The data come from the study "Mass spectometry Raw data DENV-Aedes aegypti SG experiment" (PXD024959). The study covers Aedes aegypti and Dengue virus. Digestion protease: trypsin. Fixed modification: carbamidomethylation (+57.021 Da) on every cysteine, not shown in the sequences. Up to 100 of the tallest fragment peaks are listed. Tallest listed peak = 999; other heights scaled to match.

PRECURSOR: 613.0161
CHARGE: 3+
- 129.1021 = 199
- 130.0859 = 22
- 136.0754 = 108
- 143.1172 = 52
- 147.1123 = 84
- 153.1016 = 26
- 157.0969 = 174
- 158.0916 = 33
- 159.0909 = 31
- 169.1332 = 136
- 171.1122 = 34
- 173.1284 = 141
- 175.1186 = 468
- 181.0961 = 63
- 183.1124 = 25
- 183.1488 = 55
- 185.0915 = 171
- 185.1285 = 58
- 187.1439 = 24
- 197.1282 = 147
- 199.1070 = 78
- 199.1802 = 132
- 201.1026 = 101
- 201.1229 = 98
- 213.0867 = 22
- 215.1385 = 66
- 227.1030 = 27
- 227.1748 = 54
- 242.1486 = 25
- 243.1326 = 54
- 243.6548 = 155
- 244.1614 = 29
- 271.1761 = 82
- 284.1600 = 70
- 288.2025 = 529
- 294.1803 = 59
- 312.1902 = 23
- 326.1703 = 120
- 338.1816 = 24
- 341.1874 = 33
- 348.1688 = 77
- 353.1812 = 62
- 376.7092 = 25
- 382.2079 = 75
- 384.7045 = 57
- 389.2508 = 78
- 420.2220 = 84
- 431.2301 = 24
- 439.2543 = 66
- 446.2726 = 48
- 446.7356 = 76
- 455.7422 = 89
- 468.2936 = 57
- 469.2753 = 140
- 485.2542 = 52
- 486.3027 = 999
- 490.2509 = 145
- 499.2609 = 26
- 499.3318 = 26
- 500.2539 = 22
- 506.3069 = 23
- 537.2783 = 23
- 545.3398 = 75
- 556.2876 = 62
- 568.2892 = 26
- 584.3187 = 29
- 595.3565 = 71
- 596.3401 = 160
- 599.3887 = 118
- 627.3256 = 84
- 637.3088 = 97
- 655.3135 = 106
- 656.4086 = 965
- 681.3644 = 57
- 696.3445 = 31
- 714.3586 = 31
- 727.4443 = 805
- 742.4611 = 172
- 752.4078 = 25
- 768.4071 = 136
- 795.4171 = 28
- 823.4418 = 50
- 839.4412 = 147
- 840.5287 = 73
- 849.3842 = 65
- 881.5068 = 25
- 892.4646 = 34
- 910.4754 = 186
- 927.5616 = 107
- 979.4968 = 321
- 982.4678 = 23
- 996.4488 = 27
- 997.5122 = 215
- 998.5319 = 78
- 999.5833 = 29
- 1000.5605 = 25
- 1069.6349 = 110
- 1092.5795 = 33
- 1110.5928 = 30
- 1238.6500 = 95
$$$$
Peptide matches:
1. SPVFSHLAASLAGLPTIR - 99%
Mods: none; Calculated monoisotopic mass: 1836.0258 Da; Order taken from the database: S1-P2, S5-H6
Interpreted peaks: 486.3027 y4 | 656.4086 y6 | 727.4443 y7 | 288.2025 y2 | 175.1186 y1 | 979.4968 b10-H2O | 997.5122 b10 | 910.4754 b9 | 157.0969 a2 | 185.0915 b2 | 243.6548 y4²⁺ | 839.4412 b8 | 197.1282 int PV | 490.2509 b10-H2O²⁺ | 173.1284 int SL-CO | 469.2753 y4-NH3 | 768.4071 b7 | 169.1332 int PV-CO | 599.3887 y5 | 1069.6349 y11 | 927.5616 y9 | 655.3135 b6 | 201.1229 int SL | 637.3088 b6-H2O | 1238.6500 b13 | 455.7422 b9²⁺ | 420.2220 b8²⁺ | 627.3256 a6 | 271.1761 y2-NH3 | 389.2508 y3 | 199.1070 int PT | 446.7356 b9-H2O²⁺ | 840.5287 y8 | 284.1600 b3 | 215.1385 int TI | 181.0961 int PT-H2O | 294.1803 int LPT-H2O | 185.1285 int LA | 468.2936 y4-H2O | 384.7045 b7²⁺ | 143.1172 int GL-CO | 892.4646 b9-H2O | 171.1122 int GL | 158.0916 y1-NH3 | 1092.5795 b11-H2O | 1110.5928 b11 | 568.2892 int PVFSH | 499.2609 b10²⁺ | 183.1124 int SL-H2O | 242.1486 int LAG | 338.1816 int SHL | 187.1439 int TI-CO | 431.2301 b4 | 312.1902 int LPT | 500.2539 b5-H2O